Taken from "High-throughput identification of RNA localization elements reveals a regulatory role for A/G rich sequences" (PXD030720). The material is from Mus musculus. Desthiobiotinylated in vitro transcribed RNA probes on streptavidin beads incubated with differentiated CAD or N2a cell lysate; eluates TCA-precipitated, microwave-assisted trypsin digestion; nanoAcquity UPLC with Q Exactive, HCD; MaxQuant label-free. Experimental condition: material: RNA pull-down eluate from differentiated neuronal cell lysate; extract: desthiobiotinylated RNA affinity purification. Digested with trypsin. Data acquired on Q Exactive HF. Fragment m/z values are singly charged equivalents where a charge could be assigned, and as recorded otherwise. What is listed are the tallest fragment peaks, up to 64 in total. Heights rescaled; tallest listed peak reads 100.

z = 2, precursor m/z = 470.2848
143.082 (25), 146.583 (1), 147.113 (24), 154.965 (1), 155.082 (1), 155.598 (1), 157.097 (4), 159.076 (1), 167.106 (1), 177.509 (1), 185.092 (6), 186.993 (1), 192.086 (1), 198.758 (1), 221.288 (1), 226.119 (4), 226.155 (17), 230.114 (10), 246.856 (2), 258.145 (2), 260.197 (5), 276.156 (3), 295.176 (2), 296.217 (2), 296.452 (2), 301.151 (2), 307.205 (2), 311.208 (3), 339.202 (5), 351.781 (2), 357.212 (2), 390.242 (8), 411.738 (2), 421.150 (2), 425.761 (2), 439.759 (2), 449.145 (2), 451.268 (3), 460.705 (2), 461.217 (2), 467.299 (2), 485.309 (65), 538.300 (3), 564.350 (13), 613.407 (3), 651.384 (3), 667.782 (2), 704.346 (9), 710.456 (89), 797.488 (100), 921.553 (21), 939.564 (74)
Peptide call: AASPKPGALK, probability 0.99
Mods: none | Calculated monoisotopic mass: 938.5549 Da | Error: +0.1 ppm | Bond coverage: 6 of 9 | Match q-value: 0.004 | Protein match: Microtubule-associated protein 1B (Map1b, P14873) | Taxon: Mus musculus
Fragment assignments: [(147.113, "y1 +K"), (260.197, "y2 +L"), (485.309, "y5 +PGA"), (613.407, "y6 +K"), (307.205, "y6++"), (710.456, "y7 +P"), (797.488, "y8 +S"), (143.082, "b2 +AA"), (230.114, "b3 +S"), (390.242, "y8-H2O++"), (425.761, "y9-H2O++"), (939.564, "precursor"), (155.082, "internal PG"), (157.097, "internal SP-CO"), (159.076, "internal AS"), (185.092, "internal SP"), (226.119, "internal PGA"), (226.155, "internal PK"), (339.202, "internal PGAL"), (451.268, "internal PKPGA"), (564.350, "internal PKPGAL")]